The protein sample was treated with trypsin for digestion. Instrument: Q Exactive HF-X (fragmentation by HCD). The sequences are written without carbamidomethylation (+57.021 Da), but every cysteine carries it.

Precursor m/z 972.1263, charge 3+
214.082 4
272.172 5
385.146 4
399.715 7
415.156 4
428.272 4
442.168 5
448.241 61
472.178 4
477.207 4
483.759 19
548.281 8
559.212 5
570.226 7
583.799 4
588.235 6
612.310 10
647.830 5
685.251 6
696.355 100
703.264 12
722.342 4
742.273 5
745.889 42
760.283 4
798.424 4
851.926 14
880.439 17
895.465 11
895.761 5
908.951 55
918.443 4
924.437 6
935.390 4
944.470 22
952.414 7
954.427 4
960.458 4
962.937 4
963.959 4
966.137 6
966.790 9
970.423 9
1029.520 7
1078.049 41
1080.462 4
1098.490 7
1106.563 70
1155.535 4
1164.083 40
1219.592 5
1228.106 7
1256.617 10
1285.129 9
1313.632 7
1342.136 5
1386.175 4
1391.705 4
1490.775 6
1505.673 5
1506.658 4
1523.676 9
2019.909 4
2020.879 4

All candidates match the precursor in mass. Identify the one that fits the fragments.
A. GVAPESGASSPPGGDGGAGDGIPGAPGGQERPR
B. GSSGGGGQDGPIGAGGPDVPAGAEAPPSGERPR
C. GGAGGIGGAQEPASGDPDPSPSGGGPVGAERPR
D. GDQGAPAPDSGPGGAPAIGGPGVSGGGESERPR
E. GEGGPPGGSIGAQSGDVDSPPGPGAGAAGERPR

GSSGGGGQDGPIGAGGPDVPAGAEAPPSGERPR, choice B. Series b and y, matched ions: 2 for A, 35 for B, 2 for C, 3 for D and 3 for E.

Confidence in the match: 99%
Identified fragments: 696.355 y14^2; 1106.563 y24^2; 448.241 y8^2; 908.951 y19^2; 745.889 y15^2; 1078.049 y23^2; 1164.083 y25^2; 944.470 y20^2; 483.759 y9^2; 880.439 y18^2; 851.926 y17^2; 703.264 b9; 895.465 y8; 612.310 y12^2; 1256.617 y27^2; 970.423 b12; 1285.129 y28^2; 1523.676 b19; 548.281 y10^2; 952.414 b12-18; 1313.632 y29^2; 570.226 b8-18; 1228.106 y26^2; 399.715 y7^2; 1098.490 b14; 1029.520 y22^2; 685.251 b9-18; 1490.775 y15; 588.235 b8; 1342.136 y30^2; 647.830 y13^2; 1219.592 y26-17^2; 742.273 b10-18; 272.172 y2; 442.168 b7-18; 1505.673 b19-18; 1506.658 b19-17; 1391.705 y14; 760.283 b10; 385.146 b6-18; 583.799 y11^2; 1080.462 b14-18; 214.082 b3-18; 2019.909 b25; 428.272 y3; 798.424 y7